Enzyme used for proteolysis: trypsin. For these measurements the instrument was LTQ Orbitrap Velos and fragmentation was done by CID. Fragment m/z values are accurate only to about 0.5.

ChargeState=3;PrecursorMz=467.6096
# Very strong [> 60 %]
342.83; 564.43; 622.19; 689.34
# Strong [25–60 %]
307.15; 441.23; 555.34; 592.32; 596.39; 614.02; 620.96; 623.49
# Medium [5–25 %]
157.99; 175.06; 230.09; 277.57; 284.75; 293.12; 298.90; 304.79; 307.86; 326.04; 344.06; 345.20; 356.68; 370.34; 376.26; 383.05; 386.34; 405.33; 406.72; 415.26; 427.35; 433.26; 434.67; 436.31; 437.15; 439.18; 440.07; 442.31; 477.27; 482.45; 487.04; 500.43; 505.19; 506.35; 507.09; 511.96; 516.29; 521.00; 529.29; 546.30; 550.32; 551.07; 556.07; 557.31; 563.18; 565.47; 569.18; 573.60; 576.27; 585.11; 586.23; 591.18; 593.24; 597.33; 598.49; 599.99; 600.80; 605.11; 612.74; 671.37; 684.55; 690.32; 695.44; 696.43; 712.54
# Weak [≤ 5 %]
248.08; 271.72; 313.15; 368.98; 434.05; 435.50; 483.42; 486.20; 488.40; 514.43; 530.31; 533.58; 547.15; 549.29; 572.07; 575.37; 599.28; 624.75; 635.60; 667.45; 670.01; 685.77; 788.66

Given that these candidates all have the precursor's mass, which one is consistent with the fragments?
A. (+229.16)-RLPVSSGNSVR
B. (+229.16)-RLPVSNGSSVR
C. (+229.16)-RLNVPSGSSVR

C

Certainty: 99%
Fragment ions: {"y1": 175.06, "y5": 505.19, "y6": 592.32, "y7": 689.34, "y7^2": 345.20, "b3^2": 307.15, "b4": 712.54, "b4^2": 356.68, "b8^2": 521.00, "b9^2": 564.43, "b10^2": 614.02, "b3-NH3": 596.39, "b4-NH3": 695.44, "b8-H2O^2": 511.96, "b9-H2O^2": 555.34, "y5 M+1": 506.35, "y6 M+1": 593.24, "b3-NH3 M+1": 597.33, "y7 M+1": 690.32, "b4-NH3 M+1": 696.43}